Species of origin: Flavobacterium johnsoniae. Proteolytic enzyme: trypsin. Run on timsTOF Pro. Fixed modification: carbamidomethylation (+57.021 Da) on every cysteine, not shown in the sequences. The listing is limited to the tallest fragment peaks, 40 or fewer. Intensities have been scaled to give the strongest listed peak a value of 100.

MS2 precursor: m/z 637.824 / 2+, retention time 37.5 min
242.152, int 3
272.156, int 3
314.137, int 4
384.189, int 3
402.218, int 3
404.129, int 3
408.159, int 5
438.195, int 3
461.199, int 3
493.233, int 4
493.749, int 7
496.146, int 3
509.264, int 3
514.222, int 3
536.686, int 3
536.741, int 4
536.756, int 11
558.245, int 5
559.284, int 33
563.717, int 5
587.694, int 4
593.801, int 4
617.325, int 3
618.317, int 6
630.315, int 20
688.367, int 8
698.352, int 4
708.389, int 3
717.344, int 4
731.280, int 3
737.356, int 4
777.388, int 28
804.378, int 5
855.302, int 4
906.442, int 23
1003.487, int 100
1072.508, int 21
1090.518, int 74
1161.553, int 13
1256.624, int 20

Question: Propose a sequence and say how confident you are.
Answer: LASPEFAGTPER - 0.99

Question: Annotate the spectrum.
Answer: 272.156: b3, 314.137: internal SPE, 384.189: y3-NH3, 493.233: y9-H2O++, 536.756: y10-H2O++, 559.284: y5, 630.315: y6, 698.352: b7-H2O, 777.388: y7, 906.442: y8, 1003.487: y9, 1072.508: y10-H2O, 1090.518: y10, 1161.553: y11